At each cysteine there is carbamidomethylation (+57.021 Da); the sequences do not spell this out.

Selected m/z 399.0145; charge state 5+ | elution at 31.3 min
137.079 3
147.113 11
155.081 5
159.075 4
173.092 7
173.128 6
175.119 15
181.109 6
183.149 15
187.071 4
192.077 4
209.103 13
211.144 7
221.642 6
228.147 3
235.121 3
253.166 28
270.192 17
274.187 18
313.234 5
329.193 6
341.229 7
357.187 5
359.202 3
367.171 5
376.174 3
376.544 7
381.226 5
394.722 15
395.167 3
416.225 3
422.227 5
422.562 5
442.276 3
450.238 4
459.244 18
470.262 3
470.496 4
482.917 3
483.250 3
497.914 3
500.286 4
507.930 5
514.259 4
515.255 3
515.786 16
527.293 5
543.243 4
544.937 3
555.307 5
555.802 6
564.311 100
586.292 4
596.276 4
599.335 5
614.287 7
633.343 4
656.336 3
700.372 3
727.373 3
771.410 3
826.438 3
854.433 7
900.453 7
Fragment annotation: y1+ (175.119), y2+ (274.187), y6++ (359.202), y7++ (394.722), y8++ (459.244), y9++ (515.786), y10++ (564.311), y10+++ (376.544), y11+++ (422.227), y14+++ (507.930), b2+ (270.192), b3+ (341.229), b5+ (527.293), b6+ (656.336), b7+ (727.373), y6-NH3+ (700.372), y7-NH3+ (771.410), y8-NH3+ (900.453), y8-H2O++ (450.238), y10-H2O++ (555.307), y10-NH3++ (555.802), b2-NH3+ (253.166), a3+ (313.234), int AT-H2O (155.081), int TG (159.075), int AT (173.092), int AH-CO (181.109), int PI-CO (183.149), int EG (187.071), int AH (209.103), int PI (211.144), int RA (228.147), int RAE (357.187), int GEAH (395.167), y11+++ iso1 (422.562)
Top candidate: LRAEGEAHPIEATGREVR
Confidence: 0.99
Precursor mass error: +0.8 ppm
Matched intensity: 75%
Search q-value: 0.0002
Precursor neutral mass: 1990.036 Da
Order not fixed by the main ion series: L1-R2, T13-E16

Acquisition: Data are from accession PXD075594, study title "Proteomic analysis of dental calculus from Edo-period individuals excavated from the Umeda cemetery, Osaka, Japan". Recorded for this sample: organism: Homo sapiens; material: dental calculus (archaeological). For digestion, trypsin was used. How were the spectra acquired? On Q Exactive Plus, using HCD.